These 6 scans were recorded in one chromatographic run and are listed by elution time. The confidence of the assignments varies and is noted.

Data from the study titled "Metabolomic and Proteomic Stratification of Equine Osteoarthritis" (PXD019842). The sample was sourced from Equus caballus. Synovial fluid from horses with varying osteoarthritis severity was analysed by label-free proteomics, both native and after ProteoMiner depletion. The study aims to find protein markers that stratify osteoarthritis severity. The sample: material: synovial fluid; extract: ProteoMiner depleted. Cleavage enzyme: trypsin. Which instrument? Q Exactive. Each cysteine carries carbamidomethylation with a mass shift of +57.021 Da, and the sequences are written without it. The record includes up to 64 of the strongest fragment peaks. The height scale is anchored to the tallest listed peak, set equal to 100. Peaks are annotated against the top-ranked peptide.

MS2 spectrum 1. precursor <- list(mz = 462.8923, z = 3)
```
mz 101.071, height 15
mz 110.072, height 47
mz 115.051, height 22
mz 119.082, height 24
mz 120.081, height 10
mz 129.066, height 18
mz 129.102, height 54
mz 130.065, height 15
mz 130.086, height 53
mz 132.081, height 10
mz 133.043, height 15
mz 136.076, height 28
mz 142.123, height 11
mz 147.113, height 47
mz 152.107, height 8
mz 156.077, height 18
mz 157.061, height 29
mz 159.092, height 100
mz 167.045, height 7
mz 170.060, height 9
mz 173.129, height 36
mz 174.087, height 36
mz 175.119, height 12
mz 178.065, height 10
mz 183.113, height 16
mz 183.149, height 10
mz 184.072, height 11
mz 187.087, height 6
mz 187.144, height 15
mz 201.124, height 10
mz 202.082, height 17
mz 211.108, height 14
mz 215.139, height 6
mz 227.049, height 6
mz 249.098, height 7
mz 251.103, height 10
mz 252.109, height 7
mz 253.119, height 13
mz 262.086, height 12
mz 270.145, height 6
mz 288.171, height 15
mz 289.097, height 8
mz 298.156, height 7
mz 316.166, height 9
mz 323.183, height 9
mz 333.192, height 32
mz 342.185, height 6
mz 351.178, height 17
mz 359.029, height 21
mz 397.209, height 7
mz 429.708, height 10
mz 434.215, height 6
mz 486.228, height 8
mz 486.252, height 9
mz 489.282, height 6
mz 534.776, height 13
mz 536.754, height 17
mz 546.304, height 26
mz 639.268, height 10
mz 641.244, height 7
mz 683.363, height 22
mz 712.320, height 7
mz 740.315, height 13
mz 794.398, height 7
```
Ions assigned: 147.113 = y1 +K, 333.192 = y2 +W, 489.282 = y4 +GV, 546.304 = y5 +G, 683.363 = y6 +H, 342.185 = y6²⁺, 486.228 = y8²⁺ +CQ, 536.754 = y9²⁺ +T, 202.082 = b2 +NS, 129.102 = y1-H2O, 130.086 = y1-NH3, 316.166 = y2-NH3, 794.398 = y7-NH3, 184.072 = b2-H2O, 174.087 = a2, 115.051 = GG internal, 173.129 = SL-CO internal, 183.113 = SL-H2O internal, 187.144 = LT-CO internal, 201.124 = SL internal, 215.139 = LT internal, 252.109 = HGG internal, 262.086 = TC internal, 289.097 = CQ internal, 351.178 = HGGV internal, 101.071 = Imm-Q, 110.072 = Imm-H, 133.043 = Imm-C(cam), 159.092 = Imm-W
Match: NSLTCQHGGVWK
Assignment confidence: 99%
Modified residues: only the fixed ones; Taxon: Equus caballus; Precursor neutral mass: 1385.655 Da; Order not fixed by the main ion series: N1-S2, C5-Q6, G9-V10

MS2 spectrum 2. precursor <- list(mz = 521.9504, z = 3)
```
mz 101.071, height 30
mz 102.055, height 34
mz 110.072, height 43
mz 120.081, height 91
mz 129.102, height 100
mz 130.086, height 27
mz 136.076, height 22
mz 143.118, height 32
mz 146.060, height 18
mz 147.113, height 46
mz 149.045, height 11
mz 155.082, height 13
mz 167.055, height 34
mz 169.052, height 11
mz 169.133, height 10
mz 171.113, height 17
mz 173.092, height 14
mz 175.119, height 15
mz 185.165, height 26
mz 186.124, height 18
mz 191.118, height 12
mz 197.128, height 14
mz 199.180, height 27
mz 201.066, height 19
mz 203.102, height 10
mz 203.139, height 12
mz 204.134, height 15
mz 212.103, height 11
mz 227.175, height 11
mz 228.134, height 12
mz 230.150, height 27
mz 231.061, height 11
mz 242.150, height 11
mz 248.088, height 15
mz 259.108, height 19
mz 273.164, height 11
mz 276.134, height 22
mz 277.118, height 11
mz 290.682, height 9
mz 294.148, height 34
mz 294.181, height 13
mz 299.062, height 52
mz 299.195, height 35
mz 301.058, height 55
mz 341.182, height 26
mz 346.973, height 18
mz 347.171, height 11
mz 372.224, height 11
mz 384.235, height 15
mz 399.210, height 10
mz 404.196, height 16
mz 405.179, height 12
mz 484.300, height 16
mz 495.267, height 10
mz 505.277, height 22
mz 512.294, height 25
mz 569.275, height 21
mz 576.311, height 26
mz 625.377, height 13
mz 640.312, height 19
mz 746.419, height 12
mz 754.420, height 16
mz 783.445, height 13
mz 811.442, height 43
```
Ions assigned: 147.113 = y1 +K, 294.148 = y2 +M(ox), 569.275 = y4 +FQ, 640.312 = y5 +A, 228.134 = b2 +LN, 384.235 = b3 +R, 512.294 = b4 +Q, 625.377 = b5 +L, 754.420 = b6 +E, 811.442 = b7 +G, 129.102 = y1-H2O, 130.086 = y1-NH3, 230.150 = y2-CH4SO, 277.118 = y2-NH3, 404.196 = y3-H2O, 405.179 = y3-NH3, 505.277 = y4-CH4SO, 576.311 = y5-CH4SO, 746.419 = y7-CH4SO, 495.267 = b4-NH3, 484.300 = a4, 783.445 = a7, 242.150 = GLA internal, 347.171 = AFQ internal, 399.210 = NRQ internal, 101.071 = Imm-Q, 102.055 = Imm-E, 120.081 = Imm-F
Match: LNRQLEGLAFQM(ox)K
Assignment confidence: 99%
Modified residues: oxidation on M12; Taxon: Equus caballus; Precursor neutral mass: 1562.829 Da; Order not fixed by the main ion series: L1-N2, F10-Q11

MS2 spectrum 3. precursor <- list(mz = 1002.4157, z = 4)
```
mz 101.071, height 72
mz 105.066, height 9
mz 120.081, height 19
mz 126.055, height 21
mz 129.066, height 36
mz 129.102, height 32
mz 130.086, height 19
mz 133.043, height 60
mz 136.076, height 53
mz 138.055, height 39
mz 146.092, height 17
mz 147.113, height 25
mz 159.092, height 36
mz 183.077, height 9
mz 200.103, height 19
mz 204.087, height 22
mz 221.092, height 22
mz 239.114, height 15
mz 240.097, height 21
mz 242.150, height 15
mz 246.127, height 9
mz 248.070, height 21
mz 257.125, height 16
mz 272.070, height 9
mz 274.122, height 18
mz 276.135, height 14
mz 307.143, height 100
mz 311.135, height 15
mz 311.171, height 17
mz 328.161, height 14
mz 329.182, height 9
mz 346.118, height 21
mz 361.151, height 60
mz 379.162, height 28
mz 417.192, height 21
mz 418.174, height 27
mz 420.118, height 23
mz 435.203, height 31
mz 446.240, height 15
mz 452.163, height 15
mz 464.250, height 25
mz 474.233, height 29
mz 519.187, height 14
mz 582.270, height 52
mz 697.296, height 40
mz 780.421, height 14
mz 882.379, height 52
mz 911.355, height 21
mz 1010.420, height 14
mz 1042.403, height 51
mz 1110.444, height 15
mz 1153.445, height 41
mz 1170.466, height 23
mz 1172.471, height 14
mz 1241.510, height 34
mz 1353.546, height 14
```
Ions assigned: 147.113 = y1 +K, 307.143 = y2 +C, 435.203 = y3 +Q, 582.270 = y4 +F, 697.296 = y5 +D, 882.379 = y7 +GQ, 1042.403 = y8 +C, 1170.466 = y9 +Q, 1241.510 = y10 +A, 1172.471 = y30³⁺, 221.092 = b2 +YG, 379.162 = b4 +GT, 911.355 = b9, 1010.420 = b10 +V, 129.102 = y1-H2O, 130.086 = y1-NH3, 417.192 = y3-H2O, 418.174 = y3-NH3, 1153.445 = y9-NH3, 361.151 = b4-H2O, 474.233 = b5-H2O, 1110.444 = b21-NH3²⁺, 200.103 = QA internal, 242.150 = LQ internal, 246.127 = IC-CO internal, 248.070 = CS internal, 257.125 = QQ internal, 274.122 = IC internal, 276.135 = FQ internal, 328.161 = QQA internal, 329.182 = GGTI internal, 346.118 = QCG internal, 420.118 = CSGD internal, 101.071 = Imm-Q, 120.081 = Imm-F, 133.043 = Imm-C(cam), 136.076 = Imm-Y, 159.092 = Imm-W
Match: YGGTICSGDVWDQASCHSPASCLQQAQCGQDFQCK
Assignment confidence: 90%
Modified residues: only the fixed ones; Taxon: Equus caballus; Precursor neutral mass: 4005.634 Da; Order not fixed by the main ion series: Y1-G2, G3-T4, C6-D9, W11-Q25, G29-Q30

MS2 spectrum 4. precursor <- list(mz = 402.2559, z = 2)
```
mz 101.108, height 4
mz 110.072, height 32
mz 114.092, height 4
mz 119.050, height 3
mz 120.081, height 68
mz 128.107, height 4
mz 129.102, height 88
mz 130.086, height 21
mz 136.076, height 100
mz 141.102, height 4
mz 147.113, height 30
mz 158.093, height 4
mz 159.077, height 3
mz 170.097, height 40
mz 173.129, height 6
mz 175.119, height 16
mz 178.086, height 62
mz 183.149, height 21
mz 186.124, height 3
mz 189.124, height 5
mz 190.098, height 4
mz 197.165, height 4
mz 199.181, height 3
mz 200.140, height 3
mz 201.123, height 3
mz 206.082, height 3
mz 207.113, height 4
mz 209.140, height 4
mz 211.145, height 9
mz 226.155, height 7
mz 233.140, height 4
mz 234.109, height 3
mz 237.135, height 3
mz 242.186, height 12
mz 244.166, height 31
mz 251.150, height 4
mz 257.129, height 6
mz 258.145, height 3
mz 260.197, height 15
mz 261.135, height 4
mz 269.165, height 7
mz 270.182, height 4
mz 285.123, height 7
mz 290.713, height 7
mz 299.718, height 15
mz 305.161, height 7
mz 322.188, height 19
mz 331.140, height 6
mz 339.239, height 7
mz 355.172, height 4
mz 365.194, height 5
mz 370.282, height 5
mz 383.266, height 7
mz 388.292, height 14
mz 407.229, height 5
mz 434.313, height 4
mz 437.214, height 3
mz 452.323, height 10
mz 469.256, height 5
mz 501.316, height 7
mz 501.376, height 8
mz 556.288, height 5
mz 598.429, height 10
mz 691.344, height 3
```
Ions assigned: no ion series assigned
Match: no peptide assigned
Precursor neutral mass: 802.497 Da

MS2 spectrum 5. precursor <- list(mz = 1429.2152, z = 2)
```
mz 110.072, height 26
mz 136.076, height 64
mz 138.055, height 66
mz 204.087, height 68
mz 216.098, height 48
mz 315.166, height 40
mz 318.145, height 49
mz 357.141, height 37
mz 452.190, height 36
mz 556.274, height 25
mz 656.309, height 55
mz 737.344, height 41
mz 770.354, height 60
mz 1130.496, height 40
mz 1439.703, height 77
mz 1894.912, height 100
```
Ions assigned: 656.309 = y6, 770.354 = y7 +N, 1130.496 = y10 +CTV, 1439.703 = y13 +PLV, 1894.912 = y18, 737.344 = b7, 318.145 = b3-H2O, 216.098 = SQ internal, 315.166 = SQV internal, 357.141 = PSGD internal, 110.072 = Imm-H, 136.076 = Imm-Y
Match: YTASSQVLLPSGDVPLVCTVNHSNGNK
Assignment confidence: 60%
Next best: anything else, 40%
Precursor neutral mass: 2856.416 Da

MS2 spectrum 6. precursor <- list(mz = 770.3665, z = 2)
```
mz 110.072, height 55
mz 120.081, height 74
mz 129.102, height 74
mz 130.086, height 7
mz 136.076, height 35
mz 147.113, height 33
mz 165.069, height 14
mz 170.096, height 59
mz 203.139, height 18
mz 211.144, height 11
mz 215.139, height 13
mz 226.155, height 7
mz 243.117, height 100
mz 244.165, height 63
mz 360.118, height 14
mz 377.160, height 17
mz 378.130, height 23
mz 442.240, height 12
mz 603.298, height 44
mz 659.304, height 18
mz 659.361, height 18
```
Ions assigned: no ion series assigned
Match: unassigned
Precursor neutral mass: 1538.718 Da